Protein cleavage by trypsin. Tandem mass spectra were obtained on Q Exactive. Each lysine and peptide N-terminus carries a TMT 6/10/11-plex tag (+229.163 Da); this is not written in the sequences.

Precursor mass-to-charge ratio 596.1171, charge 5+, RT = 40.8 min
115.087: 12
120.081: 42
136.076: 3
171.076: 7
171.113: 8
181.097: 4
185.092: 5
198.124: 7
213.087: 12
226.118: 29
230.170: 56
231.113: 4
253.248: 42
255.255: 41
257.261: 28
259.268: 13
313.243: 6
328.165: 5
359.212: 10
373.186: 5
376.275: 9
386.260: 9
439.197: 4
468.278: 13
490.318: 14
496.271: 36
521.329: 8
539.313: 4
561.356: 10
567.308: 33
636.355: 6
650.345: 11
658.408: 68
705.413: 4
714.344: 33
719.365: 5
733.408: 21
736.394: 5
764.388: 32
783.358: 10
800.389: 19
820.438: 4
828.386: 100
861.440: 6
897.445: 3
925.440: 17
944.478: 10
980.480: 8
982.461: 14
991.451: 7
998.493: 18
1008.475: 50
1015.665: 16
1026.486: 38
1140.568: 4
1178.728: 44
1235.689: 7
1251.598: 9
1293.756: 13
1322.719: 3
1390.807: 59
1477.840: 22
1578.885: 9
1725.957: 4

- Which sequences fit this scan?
  EHAM[Oxidation]NPTPQFTSPDYKPANK, 99%

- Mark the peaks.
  [(120.081, "imm F"), (136.076, "imm Y"), (185.092, "int(SP)"), (198.124, "int(PQ-CO)"), (213.087, "int(PD)"), (226.118, "int(PQ)"), (230.170, "whole tag"), (359.212, "b1"), (373.186, "int(PQF)"), (376.275, "y1"), (468.278, "a2"), (490.318, "y2"), (496.271, "b2"), (521.329, "int(YK)"), (539.313, "a3"), (561.356, "y3"), (567.308, "b3"), (636.355, "int(DYK)"), (650.345, "b4-CH4SO"), (658.408, "y4"), (714.344, "b4"), (733.408, "int(PDYK)"), (764.388, "b5-CH4SO"), (800.389, "a5"), (828.386, "b5"), (861.440, "b6-CH4SO"), (897.445, "a6"), (925.440, "b6"), (998.493, "a7"), (1008.475, "b7-H2O"), (1015.665, "y5"), (1026.486, "b7"), (1178.728, "y6"), (1251.598, "b9"), (1293.756, "y7"), (1390.807, "y8"), (1477.840, "y9"), (1578.885, "y10"), (1725.957, "y11")]

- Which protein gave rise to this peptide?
  NADPH-dependent aldehyde reductase 1 (KIW84_030484, A0A9D4XPH4, Pisum sativum), residues 20 to 39.